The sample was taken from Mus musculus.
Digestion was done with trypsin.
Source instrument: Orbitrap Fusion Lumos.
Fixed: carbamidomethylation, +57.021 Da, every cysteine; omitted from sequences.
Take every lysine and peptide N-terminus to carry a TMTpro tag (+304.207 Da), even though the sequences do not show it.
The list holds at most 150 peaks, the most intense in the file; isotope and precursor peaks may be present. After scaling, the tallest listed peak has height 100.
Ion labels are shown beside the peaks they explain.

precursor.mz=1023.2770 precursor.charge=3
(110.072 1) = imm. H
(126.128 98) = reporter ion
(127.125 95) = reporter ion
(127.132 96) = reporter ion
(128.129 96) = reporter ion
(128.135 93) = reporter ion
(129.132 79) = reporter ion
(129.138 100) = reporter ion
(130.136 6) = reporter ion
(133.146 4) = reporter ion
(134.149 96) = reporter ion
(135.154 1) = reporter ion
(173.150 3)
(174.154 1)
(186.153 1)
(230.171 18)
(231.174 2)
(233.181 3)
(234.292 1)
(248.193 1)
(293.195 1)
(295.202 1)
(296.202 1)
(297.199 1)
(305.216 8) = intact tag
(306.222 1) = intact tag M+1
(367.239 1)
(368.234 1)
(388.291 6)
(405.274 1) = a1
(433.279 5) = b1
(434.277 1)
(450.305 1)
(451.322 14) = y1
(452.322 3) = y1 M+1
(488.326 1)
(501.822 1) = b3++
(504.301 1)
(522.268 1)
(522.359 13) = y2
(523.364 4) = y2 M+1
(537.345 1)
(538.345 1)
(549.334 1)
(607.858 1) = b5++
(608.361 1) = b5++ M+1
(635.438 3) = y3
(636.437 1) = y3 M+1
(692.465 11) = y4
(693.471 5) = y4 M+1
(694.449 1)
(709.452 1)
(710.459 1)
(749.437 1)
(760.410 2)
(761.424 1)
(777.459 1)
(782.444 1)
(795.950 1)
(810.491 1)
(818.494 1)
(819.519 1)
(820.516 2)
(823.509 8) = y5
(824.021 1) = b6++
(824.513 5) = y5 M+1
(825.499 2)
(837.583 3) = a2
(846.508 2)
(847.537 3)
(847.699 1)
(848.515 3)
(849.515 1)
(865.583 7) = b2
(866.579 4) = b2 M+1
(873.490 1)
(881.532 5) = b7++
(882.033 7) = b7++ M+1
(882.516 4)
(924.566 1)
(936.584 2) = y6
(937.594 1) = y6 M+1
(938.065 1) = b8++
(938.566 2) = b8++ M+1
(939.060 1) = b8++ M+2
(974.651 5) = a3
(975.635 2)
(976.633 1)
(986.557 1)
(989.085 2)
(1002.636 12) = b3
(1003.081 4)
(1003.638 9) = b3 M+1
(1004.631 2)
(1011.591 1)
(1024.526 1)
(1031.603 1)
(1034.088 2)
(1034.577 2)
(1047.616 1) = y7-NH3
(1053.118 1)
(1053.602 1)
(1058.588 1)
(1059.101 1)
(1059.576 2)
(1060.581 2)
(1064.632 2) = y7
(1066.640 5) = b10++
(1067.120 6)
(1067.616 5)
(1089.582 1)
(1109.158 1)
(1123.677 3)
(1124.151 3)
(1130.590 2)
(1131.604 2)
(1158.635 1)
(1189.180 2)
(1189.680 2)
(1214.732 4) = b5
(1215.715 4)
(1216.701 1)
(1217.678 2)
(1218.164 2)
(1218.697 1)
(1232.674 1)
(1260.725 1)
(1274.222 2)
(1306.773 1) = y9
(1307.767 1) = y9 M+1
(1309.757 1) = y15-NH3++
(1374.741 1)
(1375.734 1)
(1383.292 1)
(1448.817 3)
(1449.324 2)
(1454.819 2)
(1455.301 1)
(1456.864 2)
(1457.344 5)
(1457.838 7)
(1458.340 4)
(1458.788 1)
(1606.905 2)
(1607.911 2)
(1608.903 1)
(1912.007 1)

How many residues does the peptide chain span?
16 residues in total.

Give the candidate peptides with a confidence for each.
QKHPDKDLEQLMGIAK - 0.99

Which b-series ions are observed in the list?
b1, b2, b3, b5, b6, b7, b8 and b10.

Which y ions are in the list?
y1, y2, y3, y4, y5, y6, y7 and y9.

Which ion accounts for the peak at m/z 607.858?
The annotation at m/z 607.858 is b5++, which stands for the first 5 residues (QKHPD), charge 2+.

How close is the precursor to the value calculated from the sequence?
Error in ppm: +2.8 (calculated m/z 1023.2741).